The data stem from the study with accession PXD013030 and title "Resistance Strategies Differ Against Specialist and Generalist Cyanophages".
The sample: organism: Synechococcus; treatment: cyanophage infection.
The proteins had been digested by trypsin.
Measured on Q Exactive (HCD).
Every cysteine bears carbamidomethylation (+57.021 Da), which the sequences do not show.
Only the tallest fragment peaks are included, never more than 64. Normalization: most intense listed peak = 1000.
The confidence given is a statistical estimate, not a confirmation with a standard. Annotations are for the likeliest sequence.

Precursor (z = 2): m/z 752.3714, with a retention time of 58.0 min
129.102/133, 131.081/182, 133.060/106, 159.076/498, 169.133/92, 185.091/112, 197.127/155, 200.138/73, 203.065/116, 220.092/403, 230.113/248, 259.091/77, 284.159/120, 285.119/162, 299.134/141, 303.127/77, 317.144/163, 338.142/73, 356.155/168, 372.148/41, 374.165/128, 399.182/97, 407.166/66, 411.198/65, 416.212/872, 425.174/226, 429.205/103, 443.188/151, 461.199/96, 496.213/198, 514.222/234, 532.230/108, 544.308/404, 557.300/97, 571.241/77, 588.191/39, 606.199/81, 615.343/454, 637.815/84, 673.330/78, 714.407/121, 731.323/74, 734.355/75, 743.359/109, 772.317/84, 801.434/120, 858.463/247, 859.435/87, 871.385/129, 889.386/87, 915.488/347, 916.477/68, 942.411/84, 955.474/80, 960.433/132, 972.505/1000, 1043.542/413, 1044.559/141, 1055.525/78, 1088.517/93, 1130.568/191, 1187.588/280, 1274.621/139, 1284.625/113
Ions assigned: 972.51 y11 | 416.21 y4 | 159.08 b2 | 615.34 y6 | 1043.54 y12 | 544.31 y5 | 220.09 y2 | 915.49 y10 | 1187.59 y14 | 230.11 b3 | 858.46 y9 | 514.22 b7-H2O | 1130.57 y13 | 131.08 a2 | 356.16 b5-H2O | 317.14 b4 | 197.13 int(PV) | 443.19 b6-H2O | 299.13 b4-H2O | 1274.62 y15 | 960.43 b13 | 871.39 b12-H2O | 374.17 b5 | 714.41 y7 | 284.16 int(PVS) | 801.43 y8 | 203.07 y2-NH3 | 743.36 parent-H2O^2 | 532.23 b7 | 133.06 y1 | 399.18 y4-NH3 | 461.20 b6 | 1088.52 b14 | 169.13 int(PV-CO) | 889.39 b12 | 942.41 b13-H2O | 637.82 y15^2 | 772.32 b11-H2O | 955.47 y11-NH3 | 673.33 y16^2 | 303.13 int(ASGS) | 571.24 b8-H2O | 200.14 int(AK)
Best match: SAASGSAGGGSVAKPVSN, very strong
Modified residues: none
Formula: C60H102N20O25
Share of listed intensity explained: 81%
Cleavages seen: 15 of 17
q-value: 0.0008
Observed mass: 1502.728 Da
Peptide ends: one end was not made by the enzyme
Residues whose order the peaks leave open: S1-A2, P15-V16